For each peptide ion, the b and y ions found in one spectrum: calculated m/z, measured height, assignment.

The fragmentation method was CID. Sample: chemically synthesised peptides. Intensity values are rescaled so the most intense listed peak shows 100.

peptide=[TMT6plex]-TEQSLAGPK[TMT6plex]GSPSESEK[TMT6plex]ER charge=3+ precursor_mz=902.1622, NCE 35
331.218 6 b1
439.251 6 y5++
460.260 22 b2
503.772 3 y6++
588.319 11 b3
595.814 8 y8++
639.330 6 y9++
661.419 14 y3
667.841 6 y10++
675.351 17 b4
685.906 16 b9++
714.417 11 b10++
757.933 36 b11++
788.435 19 b5
790.462 3 y4
806.459 3 b12++
846.470 9 y11++
849.975 100 b13++
859.472 31 b6
877.494 23 y5
894.996 9 y12++
914.496 17 b14++
916.494 12 b7
923.507 55 y13++
958.012 8 b15++
959.026 38 y14++
1006.537 5 y6
1013.547 5 b8
1015.568 17 y15++
1022.534 19 b16++
1059.084 16 y16++
1093.569 3 y7
1123.113 25 y17++
1187.634 17 y18++
1190.621 30 y8
1201.162 5 b17++
1265.684 75 b18++
1277.653 6 y9
1334.675 12 y10
1370.804 3 b9
1427.826 3 b10
1514.858 3 b11
1846.007 3 y13

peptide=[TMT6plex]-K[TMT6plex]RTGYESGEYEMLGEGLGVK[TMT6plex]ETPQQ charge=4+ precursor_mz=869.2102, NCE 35
372.188 35 y3
473.235 6 y4
730.370 12 b15+++
749.377 6 b16+++
787.072 18 b17+++
806.079 12 b18+++
839.102 29 b19+++
958.188 94 b20+++
959.536 24 y6
1002.019 100 b13++
1030.530 6 b14++
1095.051 6 b15++
1109.922 24 b24+++
1115.626 6 y8
1123.562 6 b16++

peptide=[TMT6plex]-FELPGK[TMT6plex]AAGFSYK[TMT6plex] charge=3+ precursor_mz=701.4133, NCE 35
376.276 9 y1
377.239 11 b1
506.281 41 b2
539.339 8 y2
565.852 18 b6++
601.371 18 b7++
619.365 30 b3
626.371 14 y3
636.889 26 b8++
665.400 13 y8++
693.911 3 y9++
716.418 2 b4
738.934 15 b10++
742.437 100 y10++
773.440 12 y4
782.450 12 b11++
798.979 44 y11++
830.461 22 y5
863.982 27 b12++
901.498 16 y6
972.535 89 y7
1329.793 4 y8
1483.867 2 y10

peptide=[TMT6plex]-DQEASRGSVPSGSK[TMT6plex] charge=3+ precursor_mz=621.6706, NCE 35
345.197 26 b1
352.711 19 y5++
376.276 12 y1
402.245 3 y6++
445.761 6 y7++
458.738 12 b6++
463.308 8 y2
473.256 10 b2
474.272 3 y8++
487.249 6 b7++
520.329 18 y3
530.765 15 b8++
552.322 4 y9++
580.299 32 b9++
595.838 7 y10++
602.298 31 b3
607.361 28 y4
628.825 3 b10++
631.357 25 y11++
672.341 7 b11++
673.335 15 b4
695.878 7 y12++
700.852 3 b12++
704.414 100 y5
744.368 10 b13++
760.367 85 b5
803.482 6 y6
890.514 3 y7
947.536 15 y8
1060.522 3 b8
1159.590 10 b9

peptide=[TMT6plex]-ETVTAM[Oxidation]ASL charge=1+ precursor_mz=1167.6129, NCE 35
359.213 8 b1
460.260 15 b2
559.329 43 b3
609.291 1 y6
660.377 53 b4
731.414 91 b5
809.407 6 y8
878.449 77 b6
949.486 100 b7
1036.518 80 b8

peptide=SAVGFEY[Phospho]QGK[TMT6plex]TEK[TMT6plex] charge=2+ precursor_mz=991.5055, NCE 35
376.276 34 y1
505.318 10 y2
574.856 5 y6++
591.277 3 b6
606.366 18 y3
688.826 4 b10++
696.370 25 y7++
739.350 3 b11++
760.892 5 y8++
803.871 4 b12++
834.307 27 b7
862.937 67 y10++
912.471 100 y11++
947.989 30 y12++
962.366 21 b8
963.624 20 y4
1019.387 2 b9
1020.645 27 y5
1148.704 10 y6
1376.645 15 b10
1391.734 7 y7
1477.693 2 b11
1520.776 1 y8
1606.735 11 b12
1667.845 1 y9
1724.866 2 y10
1823.934 1 y11

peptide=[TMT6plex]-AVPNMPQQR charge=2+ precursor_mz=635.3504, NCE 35
301.207 43 b1
303.178 1 y2
400.276 47 b2
435.716 2 y7++
485.250 1 y8++
497.328 1 b3
528.289 11 y4
611.371 14 b4
659.329 3 y5
742.412 29 b5
773.372 4 y6
870.425 100 y7
967.523 5 b7
969.493 15 y8
1095.582 6 b8

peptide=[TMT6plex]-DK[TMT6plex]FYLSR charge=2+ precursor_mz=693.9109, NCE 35
345.197 8 b1
375.235 1 y3
506.797 6 b4++
521.816 100 y6++
538.298 2 y4
563.339 9 b5++
606.855 9 b6++
702.455 1 b2
849.523 2 b3
1012.587 3 b4
1042.625 11 y6
1125.671 3 b5
1212.703 9 b6

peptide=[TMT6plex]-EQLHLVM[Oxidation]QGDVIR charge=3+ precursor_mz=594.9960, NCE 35
175.119 2 y1
288.203 2 y2
359.213 3 b1
369.211 100 b4++
387.271 20 y3
417.711 7 y7++
425.753 73 b5++
467.245 3 y8++
475.287 32 b6++
487.271 12 b2
502.298 3 y4
523.787 7 y9++
548.805 27 b7++
559.320 20 y5
600.355 32 b3
612.834 10 b8++
641.345 3 b9++
687.378 22 y6
698.858 23 b10++
737.414 27 b4
748.392 10 b11++
804.935 10 b12++
834.414 42 y7
850.498 7 b5
933.482 28 y8
949.567 5 b6
1046.566 12 y9